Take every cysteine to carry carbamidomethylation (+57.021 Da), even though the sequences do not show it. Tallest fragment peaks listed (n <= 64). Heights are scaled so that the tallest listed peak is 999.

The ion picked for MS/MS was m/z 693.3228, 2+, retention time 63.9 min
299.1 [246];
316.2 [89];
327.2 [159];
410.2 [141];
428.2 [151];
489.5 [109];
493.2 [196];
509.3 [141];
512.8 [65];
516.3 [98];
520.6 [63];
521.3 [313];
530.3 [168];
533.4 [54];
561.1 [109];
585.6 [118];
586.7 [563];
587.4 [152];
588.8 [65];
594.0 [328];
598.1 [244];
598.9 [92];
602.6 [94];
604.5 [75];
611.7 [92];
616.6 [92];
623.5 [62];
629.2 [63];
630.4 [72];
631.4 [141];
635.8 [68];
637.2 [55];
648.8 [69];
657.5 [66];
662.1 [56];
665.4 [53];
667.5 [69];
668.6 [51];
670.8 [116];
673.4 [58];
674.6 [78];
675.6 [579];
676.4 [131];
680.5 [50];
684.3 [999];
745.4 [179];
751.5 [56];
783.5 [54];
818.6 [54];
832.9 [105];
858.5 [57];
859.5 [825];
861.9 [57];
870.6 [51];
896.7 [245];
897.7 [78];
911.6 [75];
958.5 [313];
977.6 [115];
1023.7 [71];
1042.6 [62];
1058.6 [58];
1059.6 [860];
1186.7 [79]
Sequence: YYTVNNDSIMR(+10.01)
ID confidence: 0.99
PTMs: a heavy SILAC label on R11
Elemental formula: C53[13C]6H90N12[15N]4O20S
Theoretical neutral mass: 1384.6321 Da
Precursor mass error: -0.7 ppm
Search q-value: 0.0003
Taxon: Staphylococcus aureus
Ions assigned:
- 299.1: a(2) or y(2)-NH3
- 316.2: y(2) or y(5)^2
- 327.2: b(2)
- 410.2: b(3)-H2O
- 428.2: b(3)
- 509.3: b(4)-H2O
- 516.3: y(4)
- 521.3: y(9)-H2O^2
- 530.3: y(9)^2
- 623.5: b(5)-H2O
- 631.4: y(5)
- 684.3: precursor-H2O^2
- 745.4: y(6)
- 859.5: y(7)
- 958.5: y(8)
- 1059.6: y(9)

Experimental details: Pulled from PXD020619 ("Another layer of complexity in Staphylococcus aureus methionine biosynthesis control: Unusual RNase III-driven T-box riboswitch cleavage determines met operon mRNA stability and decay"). organism=Staphylococcus aureus subsp. aureus str. Newman. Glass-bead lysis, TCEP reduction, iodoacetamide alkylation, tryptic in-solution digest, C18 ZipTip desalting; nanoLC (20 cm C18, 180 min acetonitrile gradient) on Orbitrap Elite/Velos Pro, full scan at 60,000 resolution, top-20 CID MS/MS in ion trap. The enzyme used for digestion was trypsin. These are CID spectra. Low-resolution MS/MS; allow 0.5 m/z on fragment masses.